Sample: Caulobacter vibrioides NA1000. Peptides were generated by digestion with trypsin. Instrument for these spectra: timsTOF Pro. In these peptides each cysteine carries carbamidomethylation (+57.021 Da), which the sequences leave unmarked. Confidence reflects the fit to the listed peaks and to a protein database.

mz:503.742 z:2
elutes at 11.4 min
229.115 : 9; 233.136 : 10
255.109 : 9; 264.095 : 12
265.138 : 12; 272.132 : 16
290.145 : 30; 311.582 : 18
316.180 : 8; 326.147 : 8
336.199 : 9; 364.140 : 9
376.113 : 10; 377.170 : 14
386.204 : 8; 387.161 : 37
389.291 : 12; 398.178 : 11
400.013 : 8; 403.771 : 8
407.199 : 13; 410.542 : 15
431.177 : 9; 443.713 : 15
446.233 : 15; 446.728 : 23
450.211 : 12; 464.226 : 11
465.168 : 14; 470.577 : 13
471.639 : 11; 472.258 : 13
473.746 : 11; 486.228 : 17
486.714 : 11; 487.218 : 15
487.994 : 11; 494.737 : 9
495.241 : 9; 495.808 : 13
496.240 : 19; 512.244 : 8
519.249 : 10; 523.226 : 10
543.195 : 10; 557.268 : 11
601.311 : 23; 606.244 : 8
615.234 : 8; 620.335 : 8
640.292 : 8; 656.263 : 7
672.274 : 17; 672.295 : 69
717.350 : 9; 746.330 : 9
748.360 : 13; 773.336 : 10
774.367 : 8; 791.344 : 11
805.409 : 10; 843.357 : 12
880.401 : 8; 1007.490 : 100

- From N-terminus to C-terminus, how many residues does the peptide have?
  It has 9 residues.

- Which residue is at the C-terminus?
  Residue: lysine (K).

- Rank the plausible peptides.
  {"DRN(deam)GLDTSK": 0.98}

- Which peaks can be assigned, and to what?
  255.109 b2-NH3
272.132 b2
387.161 b3
446.233 y8^2
450.211 y4
494.737 p-H2O^2
495.241 p-H2O^2 iso1
557.268 b5
620.335 y6
672.295 b6
717.350 y7-H2O
773.336 b7
843.357 b8-NH3

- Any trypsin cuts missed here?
  1 altogether: after R2.

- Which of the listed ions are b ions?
  b2, b3, b5, b6 and b7.